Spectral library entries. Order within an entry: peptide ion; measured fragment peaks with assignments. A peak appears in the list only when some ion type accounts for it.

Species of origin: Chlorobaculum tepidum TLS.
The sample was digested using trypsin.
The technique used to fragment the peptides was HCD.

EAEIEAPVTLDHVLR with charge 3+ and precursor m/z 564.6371
[183.076, 32] [b2-H2O];
[197.129, 42] [internal PV];
[201.087, 30] [b2];
[201.123, 11] [internal VT];
[215.139, 36] [internal TL];
[225.124, 10] [internal EI-H2O];
[243.134, 32] [internal EI];
[288.203, 10] [y2];
[298.176, 12] [internal PVT];
[312.119, 21] [b3-H2O];
[330.130, 16] [b3];
[397.208, 11] [internal EAPV];
[427.248, 22] [y7^2+];
[476.783, 9] [y8^2+];
[516.304, 10] [y9-H2O^2+];
[524.331, 47] [y4];
[525.309, 78] [y9^2+];
[560.828, 24] [y10^2+];
[616.344, 11] [y11-H2O^2+];
[639.357, 37] [y5];
[752.441, 31] [y6];
[853.489, 100] [y7];
[952.557, 31] [y8];
[1049.609, 55] [y9];
[1120.645, 12] [y10]
Confidence in the match: firm

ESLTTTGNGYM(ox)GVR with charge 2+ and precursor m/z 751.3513
[199.071, 100] [b2-H2O];
[217.082, 49] [b2];
[312.155, 77] [b3-H2O];
[331.209, 38] [y3];
[634.330, 55] [y6-CH4SO];
[698.326, 46] [y6];
[805.397, 75] [y8-CH4SO];
[869.393, 63] [y8];
[906.441, 100] [y9-CH4SO];
[970.439, 60] [y9];
[1007.490, 71] [y10-CH4SO];
[1008.487, 81] [y10-CH4SO isotope];
[1071.498, 49] [y10];
[1108.544, 45] [y11-CH4SO];
[1172.540, 46] [y11]
Confidence in the match: firm

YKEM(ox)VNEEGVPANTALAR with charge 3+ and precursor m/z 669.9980
[268.165, 3] [internal VPA];
[283.139, 5] [internal PAN];
[359.242, 3] [y3];
[407.232, 23] [y8^2+];
[430.277, 6] [y4];
[455.224, 3] [internal PANTA];
[504.247, 4] [b4-CH4SO];
[531.325, 9] [y5];
[645.367, 21] [y6];
[667.312, 3] [b5];
[716.405, 25] [y7];
[795.447, 4] [y8-H2O];
[813.457, 100] [y8];
[969.550, 4] [y10];
[1032.458, 6] [b9-CH4SO];
[1079.430, 3] [b9-NH3];
[1096.460, 10] [b9]
Confidence in the match: firm